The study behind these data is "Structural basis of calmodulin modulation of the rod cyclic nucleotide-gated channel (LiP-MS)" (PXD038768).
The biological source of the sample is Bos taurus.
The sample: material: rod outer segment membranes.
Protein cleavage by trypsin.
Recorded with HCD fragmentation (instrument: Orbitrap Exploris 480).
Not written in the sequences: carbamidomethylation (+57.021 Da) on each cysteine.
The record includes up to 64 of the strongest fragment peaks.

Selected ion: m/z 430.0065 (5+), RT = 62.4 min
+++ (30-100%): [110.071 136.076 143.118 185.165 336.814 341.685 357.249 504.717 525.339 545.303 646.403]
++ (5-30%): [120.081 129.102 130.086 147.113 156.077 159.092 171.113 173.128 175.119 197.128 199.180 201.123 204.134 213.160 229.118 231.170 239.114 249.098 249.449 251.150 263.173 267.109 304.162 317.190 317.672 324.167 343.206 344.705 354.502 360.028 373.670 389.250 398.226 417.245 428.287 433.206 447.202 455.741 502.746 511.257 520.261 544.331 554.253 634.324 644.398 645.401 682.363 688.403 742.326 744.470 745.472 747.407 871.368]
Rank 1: HEAHRDFDVEDLHQLER
Probability: 99%
Precursor error: -1.2 ppm
Share of listed intensity explained: 44%
Backbone bonds with an ion: 12 of 16
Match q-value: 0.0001
Protein match: Regulator of G-protein signaling 9-binding protein (RGS9BP, Q8MJG0)
Position in protein: 136-152
Species: Bos taurus
Precursor neutral mass: 2144.996 Da
Order not fixed by the main ion series: H1-E2, A3-D6
Peak assignments: 504.717 = b8^2; 110.071 = immonium H; 336.814 = b8^3; 545.303 = y4; 341.685 = y5^2; 373.670 = b6^2; 120.081 = immonium F; 511.257 = y8-H2O^2; 201.123 = int(VE-CO); 175.119 = y1; 682.363 = y5; 267.109 = b2; 455.741 = y7^2; 417.245 = y3; 249.449 = b6^3; 398.226 = y6^2; 520.261 = y8^2; 447.202 = b7^2; 251.150 = int(LH); 239.114 = a2; 554.253 = b9^2; 304.162 = y2; 229.118 = int(VE); 249.098 = b2-H2O